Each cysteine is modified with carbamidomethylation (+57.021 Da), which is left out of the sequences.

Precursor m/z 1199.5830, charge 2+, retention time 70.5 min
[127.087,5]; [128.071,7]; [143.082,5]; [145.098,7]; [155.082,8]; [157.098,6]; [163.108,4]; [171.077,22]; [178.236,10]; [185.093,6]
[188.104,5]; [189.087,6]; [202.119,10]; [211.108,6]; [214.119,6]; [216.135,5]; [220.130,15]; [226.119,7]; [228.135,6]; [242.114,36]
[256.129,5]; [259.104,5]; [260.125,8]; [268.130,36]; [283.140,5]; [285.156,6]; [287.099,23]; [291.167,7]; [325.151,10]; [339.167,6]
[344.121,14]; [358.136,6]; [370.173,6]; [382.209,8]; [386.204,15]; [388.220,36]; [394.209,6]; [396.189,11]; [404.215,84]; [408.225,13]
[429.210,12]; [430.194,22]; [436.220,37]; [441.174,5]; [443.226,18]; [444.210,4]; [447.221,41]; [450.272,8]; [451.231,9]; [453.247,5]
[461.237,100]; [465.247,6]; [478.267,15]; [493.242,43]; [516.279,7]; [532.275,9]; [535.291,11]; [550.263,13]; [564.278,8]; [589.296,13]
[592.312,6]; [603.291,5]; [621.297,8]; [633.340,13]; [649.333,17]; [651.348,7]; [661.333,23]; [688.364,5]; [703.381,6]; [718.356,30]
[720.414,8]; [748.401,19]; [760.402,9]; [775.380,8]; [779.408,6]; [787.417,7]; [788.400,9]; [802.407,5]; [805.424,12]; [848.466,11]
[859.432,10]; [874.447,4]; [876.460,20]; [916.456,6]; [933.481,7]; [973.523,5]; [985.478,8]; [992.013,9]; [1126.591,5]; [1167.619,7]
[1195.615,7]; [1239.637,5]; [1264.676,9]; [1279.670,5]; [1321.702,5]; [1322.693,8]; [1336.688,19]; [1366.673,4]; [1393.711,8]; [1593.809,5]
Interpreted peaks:
1366.673 → y14
185.093 → b2
242.114 → b3
339.167 → b4
396.189 → b5
493.242 → b6
550.263 → b7
775.380 → b10
157.098 → a2
214.119 → a3
465.247 → a6
Best match: SPGPGPGPGAGAEPGATGGSSHFISSR(+6) [45%]

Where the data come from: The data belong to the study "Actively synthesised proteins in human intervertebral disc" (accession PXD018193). Sample source (organism): Homo sapiens. Sample details: material: annulus fibrosus; clinical group: adolescent idiopathic scoliosis (young, non-degenerated); treatment: ex vivo explant culture with heavy arginine and lysine in hypoxia (1% oxygen); time: 7 days; medium: arginine- and lysine-free alpha-MEM with 10% dialysed FBS, Arg6 and Lys4. Proteins were subjected to digestion with trypsin. MS2 spectra: HCD, acquired on Orbitrap Fusion Lumos.